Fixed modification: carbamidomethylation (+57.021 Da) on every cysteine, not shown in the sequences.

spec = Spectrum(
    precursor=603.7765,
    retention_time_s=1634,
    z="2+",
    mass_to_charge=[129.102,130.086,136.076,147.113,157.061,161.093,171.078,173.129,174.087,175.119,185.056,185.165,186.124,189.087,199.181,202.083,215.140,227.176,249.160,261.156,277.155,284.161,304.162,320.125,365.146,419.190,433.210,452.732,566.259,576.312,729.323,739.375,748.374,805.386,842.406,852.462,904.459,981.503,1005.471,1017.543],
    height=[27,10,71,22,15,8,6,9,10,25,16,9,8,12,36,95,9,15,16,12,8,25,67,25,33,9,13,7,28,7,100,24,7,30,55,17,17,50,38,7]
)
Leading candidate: SNYLYFDER, 99%
PTMs: none
Theoretical neutral mass: 1205.5353 Da
Error: +2.6 ppm
Bond coverage: 7 of 8
Neutral mass: 1205.538 Da
Order not shown by the fragments: S1-N2
Annotated peaks: imm(Y) (136.076); a2+ (174.087); y1+ (175.119); b2-NH3+ (185.056); b2+ (202.083); int YL-CO (249.160); int YL (277.155); y2+ (304.162); b3+ (365.146); y3+ (419.190); y4+ (566.259); y5+ (729.323); y6+ (842.406); y7+ (1005.471)
Further peaks fit a co-eluting peptide: IIEIYSNVTR/2 at m/z 604.34, with b2+ (227.176); y5+ (576.312); y6+ (739.375); y7+ (852.462); y8+ (981.503)

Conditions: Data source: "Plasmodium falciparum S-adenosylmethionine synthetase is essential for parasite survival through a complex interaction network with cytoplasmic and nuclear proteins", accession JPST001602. Sample details: organism: Plasmodium falciparum; strain: NF54; extract: streptavidin pull-down of biotinylated proteins; method: nanoLC-MS/MS Orbitrap Exploris 480 DDA positive mode. Proteolysis was carried out with trypsin. The experiment used HCD for fragmentation.